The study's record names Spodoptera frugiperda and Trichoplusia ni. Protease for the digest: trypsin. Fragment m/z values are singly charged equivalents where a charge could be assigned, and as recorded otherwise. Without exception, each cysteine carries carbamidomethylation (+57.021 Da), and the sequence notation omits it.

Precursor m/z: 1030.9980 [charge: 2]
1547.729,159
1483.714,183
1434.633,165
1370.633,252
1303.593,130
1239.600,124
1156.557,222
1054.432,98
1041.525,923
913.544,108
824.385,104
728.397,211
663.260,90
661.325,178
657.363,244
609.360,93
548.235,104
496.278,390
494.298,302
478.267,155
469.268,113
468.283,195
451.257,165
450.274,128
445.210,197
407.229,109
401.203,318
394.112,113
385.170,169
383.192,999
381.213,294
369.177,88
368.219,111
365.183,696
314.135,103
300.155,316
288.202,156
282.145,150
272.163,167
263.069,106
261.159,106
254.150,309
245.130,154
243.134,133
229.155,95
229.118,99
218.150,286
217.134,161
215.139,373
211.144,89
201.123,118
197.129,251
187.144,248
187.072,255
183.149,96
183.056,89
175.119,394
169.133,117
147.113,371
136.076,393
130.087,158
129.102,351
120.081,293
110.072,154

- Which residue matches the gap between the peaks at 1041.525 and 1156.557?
  It works out to 115.032, which fits aspartate (D) (residue mass 115.027).

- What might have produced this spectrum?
  EGLTILMM[Oxidation]DPSEAYLYAK - 98%

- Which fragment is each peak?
  y1-H2O+ 129.10; y1-NH3+ 130.09; immonium Y 136.08; y1+ 147.11; b2+ 187.07; internal-LT-CO 187.14; internal-LT-H2O 197.13; y2-NH3+ 201.12; internal-LT 215.14; y2+ 218.15; internal-LM 245.13; internal-M[Oxidation]D 263.07; a3+ 272.16; b3-H2O+ 282.15; b3+ 300.16; internal-PSE 314.14; y3+ 381.21; b4-H2O+ 383.19; internal-PSEA 385.17; internal-MM[Oxidation]D 394.11; b4+ 401.20; y4+ 494.30; b5-H2O+ 496.28; internal-PSEAY 548.24; b6-H2O+ 609.36; y5+ 657.36; y6+ 728.40; y9+ 1041.53; y10+ 1156.56; y11+ 1303.59; y12-CH4SO+ 1370.63; y12+ 1434.63; y13-CH4SO+ 1483.71; y13+ 1547.73

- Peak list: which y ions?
  y1, y2, y3, y4, y5, y6, y9, y10, y11, y12 and y13.

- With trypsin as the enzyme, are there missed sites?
  The peptide contains none.

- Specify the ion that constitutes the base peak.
  The signal at m/z 383.192 is annotated b4-H2O+: the first 4 residues (EGLT), charge 1+ after loss of water.